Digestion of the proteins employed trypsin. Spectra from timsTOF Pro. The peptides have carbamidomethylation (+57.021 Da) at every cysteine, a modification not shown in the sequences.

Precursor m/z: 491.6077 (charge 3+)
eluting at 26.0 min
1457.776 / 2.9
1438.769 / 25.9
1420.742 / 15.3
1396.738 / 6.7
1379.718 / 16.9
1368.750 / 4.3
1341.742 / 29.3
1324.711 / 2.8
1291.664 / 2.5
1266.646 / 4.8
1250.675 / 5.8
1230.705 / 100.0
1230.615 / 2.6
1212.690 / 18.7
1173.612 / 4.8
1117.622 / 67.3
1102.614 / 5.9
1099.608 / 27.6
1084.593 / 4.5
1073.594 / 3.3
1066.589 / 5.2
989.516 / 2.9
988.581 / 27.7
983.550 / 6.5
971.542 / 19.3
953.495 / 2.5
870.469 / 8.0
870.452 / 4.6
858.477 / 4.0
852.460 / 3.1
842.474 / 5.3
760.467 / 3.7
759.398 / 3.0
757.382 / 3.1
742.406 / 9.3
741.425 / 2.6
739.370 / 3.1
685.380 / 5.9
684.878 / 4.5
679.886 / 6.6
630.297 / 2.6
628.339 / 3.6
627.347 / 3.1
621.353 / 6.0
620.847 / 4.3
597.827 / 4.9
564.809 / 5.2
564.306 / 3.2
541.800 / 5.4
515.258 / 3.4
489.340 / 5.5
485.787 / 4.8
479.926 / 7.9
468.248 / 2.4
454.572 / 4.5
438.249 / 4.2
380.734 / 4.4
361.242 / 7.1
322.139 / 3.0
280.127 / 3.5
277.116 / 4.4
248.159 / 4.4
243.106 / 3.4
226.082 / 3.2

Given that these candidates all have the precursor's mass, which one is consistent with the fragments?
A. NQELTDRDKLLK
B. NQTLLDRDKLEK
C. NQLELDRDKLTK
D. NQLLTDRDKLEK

Option C, NQLELDRDKLTK.

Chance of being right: 99%
Fragment assignments: 226.082 [b2-NH3], 243.106 [b2], 248.159 [y2], 361.242 [y3], 380.734 [y6++], 438.249 [y7++], 485.787 [y8-H2O++], 489.340 [y4], 515.258 [internal-DRDK], 679.886 [y11++], 760.467 [y6], 858.477 [y7-NH3], 971.542 [y8-NH3], 988.581 [y8], 1099.608 [y9-H2O], 1117.622 [y9], 1212.690 [y10-H2O], 1230.705 [y10], 1341.742 [y11-NH3]